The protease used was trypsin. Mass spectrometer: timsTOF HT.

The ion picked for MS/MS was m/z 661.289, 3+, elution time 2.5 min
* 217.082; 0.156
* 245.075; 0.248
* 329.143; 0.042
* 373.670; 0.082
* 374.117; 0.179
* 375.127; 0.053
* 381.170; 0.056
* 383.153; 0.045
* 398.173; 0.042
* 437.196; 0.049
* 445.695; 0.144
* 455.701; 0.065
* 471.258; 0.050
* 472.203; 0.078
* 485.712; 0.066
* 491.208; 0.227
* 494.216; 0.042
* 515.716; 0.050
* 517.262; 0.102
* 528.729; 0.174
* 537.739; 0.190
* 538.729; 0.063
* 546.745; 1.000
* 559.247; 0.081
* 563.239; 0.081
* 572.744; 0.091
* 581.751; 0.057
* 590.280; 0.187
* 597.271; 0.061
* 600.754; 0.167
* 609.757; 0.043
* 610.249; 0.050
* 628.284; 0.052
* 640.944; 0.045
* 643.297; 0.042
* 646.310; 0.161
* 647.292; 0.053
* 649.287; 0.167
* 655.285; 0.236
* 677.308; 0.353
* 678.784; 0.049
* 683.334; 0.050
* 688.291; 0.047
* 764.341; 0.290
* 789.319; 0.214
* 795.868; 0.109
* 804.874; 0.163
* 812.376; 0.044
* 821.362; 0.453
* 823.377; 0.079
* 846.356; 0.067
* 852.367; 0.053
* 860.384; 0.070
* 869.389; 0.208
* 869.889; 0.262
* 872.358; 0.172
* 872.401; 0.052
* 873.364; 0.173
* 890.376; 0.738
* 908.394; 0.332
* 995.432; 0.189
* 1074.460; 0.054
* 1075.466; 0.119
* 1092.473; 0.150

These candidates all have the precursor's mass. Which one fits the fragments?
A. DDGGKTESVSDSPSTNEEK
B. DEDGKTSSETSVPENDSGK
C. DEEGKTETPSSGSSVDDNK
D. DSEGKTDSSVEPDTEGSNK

C
Matched b and y fragment ions: 1 for A, 5 for B, 22 for C and 1 for D.

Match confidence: 99%
Annotated peaks:
217.082 a2
245.075 b2
329.143 int(PSSG)
373.670 y7-H2O++
374.117 b3
445.695 b8++
485.712 b9-NH3++
491.208 y4
494.216 b9++
528.729 b10-H2O++
537.739 b10++
546.745 y11++
559.247 b5
572.744 b11-NH3++
590.280 y5
597.271 y12++
600.754 b12-H2O++
609.757 b12++
655.285 precursor-H2O+++
677.308 y6
688.291 b14-NH3++
764.341 y7
789.319 b7
795.868 y16-H2O++
804.874 y16++
821.362 y8
860.384 y17-H2O++
869.389 y17++
869.889 y17++ M+1
872.358 b8-H2O
873.364 b8-NH3
890.376 b8
908.394 y9
995.432 y10
1074.460 b10
1075.466 y11-NH3
1092.473 y11